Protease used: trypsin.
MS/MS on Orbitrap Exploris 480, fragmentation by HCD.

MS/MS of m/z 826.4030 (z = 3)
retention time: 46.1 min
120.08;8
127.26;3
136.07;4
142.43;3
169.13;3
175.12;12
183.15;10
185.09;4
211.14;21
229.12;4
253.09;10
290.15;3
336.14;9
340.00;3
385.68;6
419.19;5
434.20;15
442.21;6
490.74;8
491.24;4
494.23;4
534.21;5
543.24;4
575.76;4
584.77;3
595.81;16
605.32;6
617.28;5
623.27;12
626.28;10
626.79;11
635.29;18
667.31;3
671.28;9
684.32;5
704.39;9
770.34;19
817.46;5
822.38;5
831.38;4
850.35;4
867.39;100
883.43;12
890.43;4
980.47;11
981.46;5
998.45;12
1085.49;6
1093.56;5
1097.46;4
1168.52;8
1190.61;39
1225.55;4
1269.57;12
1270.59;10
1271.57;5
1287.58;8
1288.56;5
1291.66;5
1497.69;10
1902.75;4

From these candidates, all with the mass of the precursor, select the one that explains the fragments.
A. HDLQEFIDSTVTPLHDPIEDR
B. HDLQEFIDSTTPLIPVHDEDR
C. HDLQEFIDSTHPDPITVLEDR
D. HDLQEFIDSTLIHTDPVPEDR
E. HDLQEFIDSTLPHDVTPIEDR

Answer: B

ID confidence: confident, 99%
Interpreted peaks: 120.08 immonium F, 175.12 y1, 183.15 int. PL-CO, 211.14 int. PL, 229.12 int. DL, 253.09 b2, 290.15 y2, 336.14 y5²⁺, 385.68 b6²⁺, 419.19 y3, 434.20 y7²⁺, 442.21 b7²⁺, 490.74 y8²⁺, 494.23 b4, 534.21 y4, 543.24 b9²⁺, 584.77 b10-H2O²⁺, 595.81 y10²⁺, 623.27 b5, 635.29 b11-H2O²⁺, 671.28 y5, 770.34 b6, 867.39 y7, 883.43 b7, 980.47 y8, 998.45 b8, 1085.49 b9, 1093.56 y9, 1168.52 b10-H2O, 1190.61 y10, 1269.57 b11-H2O, 1287.58 b11, 1291.66 y11